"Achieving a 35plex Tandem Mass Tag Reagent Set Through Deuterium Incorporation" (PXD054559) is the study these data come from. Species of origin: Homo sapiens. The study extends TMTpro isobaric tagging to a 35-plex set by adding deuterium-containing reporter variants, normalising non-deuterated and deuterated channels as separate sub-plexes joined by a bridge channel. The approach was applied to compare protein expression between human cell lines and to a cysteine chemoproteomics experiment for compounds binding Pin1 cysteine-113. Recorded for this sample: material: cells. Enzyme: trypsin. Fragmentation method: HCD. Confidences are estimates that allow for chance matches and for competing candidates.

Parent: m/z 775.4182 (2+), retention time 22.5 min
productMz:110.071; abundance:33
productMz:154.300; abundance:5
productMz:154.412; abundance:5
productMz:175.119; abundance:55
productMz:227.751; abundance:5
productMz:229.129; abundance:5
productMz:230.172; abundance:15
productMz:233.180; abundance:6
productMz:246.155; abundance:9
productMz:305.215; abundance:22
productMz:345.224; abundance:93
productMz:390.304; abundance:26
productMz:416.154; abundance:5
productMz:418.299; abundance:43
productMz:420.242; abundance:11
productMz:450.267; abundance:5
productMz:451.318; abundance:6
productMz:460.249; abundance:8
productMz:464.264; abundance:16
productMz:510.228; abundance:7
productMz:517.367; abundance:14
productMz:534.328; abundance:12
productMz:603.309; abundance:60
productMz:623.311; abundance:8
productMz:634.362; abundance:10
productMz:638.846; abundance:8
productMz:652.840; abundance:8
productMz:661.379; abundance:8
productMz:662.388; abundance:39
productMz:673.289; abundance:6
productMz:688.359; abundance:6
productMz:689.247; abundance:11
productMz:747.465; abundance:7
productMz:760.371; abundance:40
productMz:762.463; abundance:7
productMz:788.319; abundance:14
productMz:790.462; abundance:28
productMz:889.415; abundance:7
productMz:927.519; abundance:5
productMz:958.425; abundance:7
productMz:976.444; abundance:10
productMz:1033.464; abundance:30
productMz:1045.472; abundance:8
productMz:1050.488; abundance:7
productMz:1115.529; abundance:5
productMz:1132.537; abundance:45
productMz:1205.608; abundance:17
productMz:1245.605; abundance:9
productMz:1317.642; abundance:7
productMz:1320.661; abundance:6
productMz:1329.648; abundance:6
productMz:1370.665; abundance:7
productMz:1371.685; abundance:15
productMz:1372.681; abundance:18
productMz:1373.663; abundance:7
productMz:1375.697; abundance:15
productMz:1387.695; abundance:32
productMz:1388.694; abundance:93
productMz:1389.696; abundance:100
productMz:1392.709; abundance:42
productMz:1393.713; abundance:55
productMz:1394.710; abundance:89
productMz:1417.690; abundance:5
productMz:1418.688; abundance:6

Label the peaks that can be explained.
* 175.119 = y1 +R
* 246.155 = y2 +A
* 345.224 = y3 +V
* 460.249 = y4 +D
* 623.311 = y5 +Y
* 760.371 = y6 +H
* 889.415 = y7 +E
* 976.444 = y8 +S
* 1033.464 = y9 +G
* 1132.537 = y10 +V
* 418.299 = b1 +[+304.2071]-I
* 517.367 = b2 +V
* 790.462 = b5 +GSE
* 927.519 = b6 +H
* 464.264 = b6^2
* 1205.608 = b8 +YD
* 603.309 = b8^2
* 652.840 = b9^2 +V
* 1375.697 = b10 +A
* 688.359 = b10^2
* 229.129 = y2-NH3
* 958.425 = y8-H2O
* 390.304 = a1
* 762.463 = a5
* 416.154 = int. HYD
* 110.071 = imm. H
* 305.215 = cleaved tag

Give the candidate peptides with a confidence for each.
[+304.2071]-IVGSEHYDVAR (almost certain)

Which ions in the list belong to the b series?
b1, b2, b5, b6, b8, b9 and b10.

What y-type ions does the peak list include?
y1, y2, y3, y4, y5, y6, y7, y8, y9 and y10.

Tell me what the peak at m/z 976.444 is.
m/z 976.444 = y8; the last 8 residues (SEHYDVAR), charge 1+.